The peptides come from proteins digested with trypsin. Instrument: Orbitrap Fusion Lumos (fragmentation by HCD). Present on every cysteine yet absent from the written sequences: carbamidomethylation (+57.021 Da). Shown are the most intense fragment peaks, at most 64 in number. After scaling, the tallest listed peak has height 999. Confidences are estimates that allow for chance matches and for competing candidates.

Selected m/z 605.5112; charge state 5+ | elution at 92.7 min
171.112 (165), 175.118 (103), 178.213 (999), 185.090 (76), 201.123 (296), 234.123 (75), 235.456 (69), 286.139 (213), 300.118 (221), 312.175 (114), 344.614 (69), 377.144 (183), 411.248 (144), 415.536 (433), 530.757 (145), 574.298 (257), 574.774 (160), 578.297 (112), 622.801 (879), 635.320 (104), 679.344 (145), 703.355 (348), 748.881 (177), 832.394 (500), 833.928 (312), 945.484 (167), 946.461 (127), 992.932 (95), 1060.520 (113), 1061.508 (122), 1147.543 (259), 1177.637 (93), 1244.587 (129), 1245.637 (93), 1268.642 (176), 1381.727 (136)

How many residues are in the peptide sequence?
It contains 25 residues.

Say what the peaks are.
  175.118 y(1)
  312.175 y(2)
  411.248 y(3)
  703.355 y(5)
  832.394 y(6)
  945.484 y(7)
  1060.520 y(8)
  530.757 y(8)²⁺
  1147.543 y(9)
  1244.587 y(10)
  622.801 y(10)²⁺
  415.536 y(10)³⁺
  679.344 y(11)²⁺
  171.112 b(2)
  286.139 b(3)
  1177.637 b(10)
  833.928 b(14)²⁺
  201.123 internal-IS
  300.118 internal-PSD
  377.144 internal-NFD

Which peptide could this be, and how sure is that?
GLDISNVK[GG]HVINFDLPSDIEEYVHR
P(correct): 99%

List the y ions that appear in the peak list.
y1, y2, y3, y5, y6, y7, y8, y9, y10 and y11.

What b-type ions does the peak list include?
b2, b3, b10 and b14.